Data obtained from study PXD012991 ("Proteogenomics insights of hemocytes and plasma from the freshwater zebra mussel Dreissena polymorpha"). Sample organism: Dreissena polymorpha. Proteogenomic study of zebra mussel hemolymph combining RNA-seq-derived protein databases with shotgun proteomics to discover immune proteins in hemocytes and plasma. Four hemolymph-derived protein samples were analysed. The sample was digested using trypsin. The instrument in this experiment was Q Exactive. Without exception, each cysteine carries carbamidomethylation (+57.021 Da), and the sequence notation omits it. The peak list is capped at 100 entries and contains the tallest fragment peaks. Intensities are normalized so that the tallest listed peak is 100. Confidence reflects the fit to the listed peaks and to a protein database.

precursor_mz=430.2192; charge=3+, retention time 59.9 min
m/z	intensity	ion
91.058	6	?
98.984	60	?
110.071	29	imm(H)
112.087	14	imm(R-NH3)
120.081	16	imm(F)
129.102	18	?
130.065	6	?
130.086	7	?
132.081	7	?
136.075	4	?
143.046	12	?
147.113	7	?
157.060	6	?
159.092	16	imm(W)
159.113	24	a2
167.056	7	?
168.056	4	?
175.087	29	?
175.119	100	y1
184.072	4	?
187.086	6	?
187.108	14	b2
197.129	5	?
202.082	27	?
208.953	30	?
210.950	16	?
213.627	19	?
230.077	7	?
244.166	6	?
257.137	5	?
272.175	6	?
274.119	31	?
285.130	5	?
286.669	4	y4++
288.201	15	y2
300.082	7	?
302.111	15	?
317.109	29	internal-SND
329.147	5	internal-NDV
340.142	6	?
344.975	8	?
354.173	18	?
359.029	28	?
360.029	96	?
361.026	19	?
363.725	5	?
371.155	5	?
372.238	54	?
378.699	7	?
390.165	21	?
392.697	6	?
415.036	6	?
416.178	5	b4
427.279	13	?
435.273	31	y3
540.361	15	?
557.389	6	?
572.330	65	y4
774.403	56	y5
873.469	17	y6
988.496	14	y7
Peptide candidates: {"VSNDVW[Oxidation]HFLR": "90%"}
Chemical formula: C59H85N17O16; Calculated mass: 1287.6360 Da; Mass error: -0.2 ppm; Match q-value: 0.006; Protein match: phosphoenolpyruvate carboxykinase (GTP) (DPMN_174514, A0A9D4E6I1); Residues: 194-203; Organism: Dreissena polymorpha; Observed mass: 1287.636 Da; Order not shown by the fragments: V1-S2